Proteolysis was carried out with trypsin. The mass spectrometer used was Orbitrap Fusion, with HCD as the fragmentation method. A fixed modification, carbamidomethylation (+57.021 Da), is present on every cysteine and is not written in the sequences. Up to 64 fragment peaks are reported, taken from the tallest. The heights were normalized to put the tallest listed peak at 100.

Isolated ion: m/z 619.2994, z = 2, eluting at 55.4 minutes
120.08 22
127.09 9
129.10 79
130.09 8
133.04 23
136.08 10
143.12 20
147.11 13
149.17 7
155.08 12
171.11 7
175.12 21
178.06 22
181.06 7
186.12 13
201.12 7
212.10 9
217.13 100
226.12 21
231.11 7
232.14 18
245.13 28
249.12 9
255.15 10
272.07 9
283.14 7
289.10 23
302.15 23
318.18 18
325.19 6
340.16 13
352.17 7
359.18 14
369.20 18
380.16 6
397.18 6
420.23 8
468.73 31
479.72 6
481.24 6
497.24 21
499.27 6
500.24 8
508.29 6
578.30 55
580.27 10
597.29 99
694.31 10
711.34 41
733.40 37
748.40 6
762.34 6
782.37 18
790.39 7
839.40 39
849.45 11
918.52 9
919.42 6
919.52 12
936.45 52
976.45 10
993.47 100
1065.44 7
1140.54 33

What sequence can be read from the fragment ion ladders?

The uncharged mass of the precursor at m/z 619.2994 (2+) is 1236.584 Da.

y ions, from the C-terminus, starting at water plus a proton (19.018):
y1 175.12: +156.10 = R
y2 232.14: +57.02 = G
y3 369.20: +137.06 = H
y4 500.24: +131.04 = M
y5 597.29: +97.05 = P
y6 711.34: +114.05 = N
y7 782.37: +71.03 = A
y8 839.40: +57.03 = G
y9 936.45: +97.05 = P
y10 993.47: +57.02 = G
y11 1140.54: +147.07 = F
Taking the last y ion from MH+ leaves 97.05 = P

The b ladder begins at 1.007 (a proton) and is read from the N-terminus:
b2 245.13: +244.12 = a gap that fits F + P, or L/I + M (order open)
b3 302.15: +57.02 = G

For the matched peptide, PFGPGANPMHGR, the calculated mass is 1236.582 Da.

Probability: 99%
Fragment assignments: 175.12 (y1), 232.14 (y2), 369.20 (y3), 500.24 (y4), 597.29 (y5), 711.34 (y6), 782.37 (y7), 839.40 (y8), 936.45 (y9), 468.73 (y9^2), 993.47 (y10), 497.24 (y10^2), 1140.54 (y11), 245.13 (b2), 302.15 (b3), 352.17 (y3-NH3), 580.27 (y5-NH3), 694.31 (y6-NH3), 919.42 (y9-NH3), 976.45 (y10-NH3), 217.13 (a2), 127.09 (internal GP-CO), 155.08 (internal GP), 212.10 (internal NP), 226.12 (internal PGA), 283.14 (internal ANP), 340.16 (internal PGAN), 359.18 (internal FGPG), 120.08 (imm F)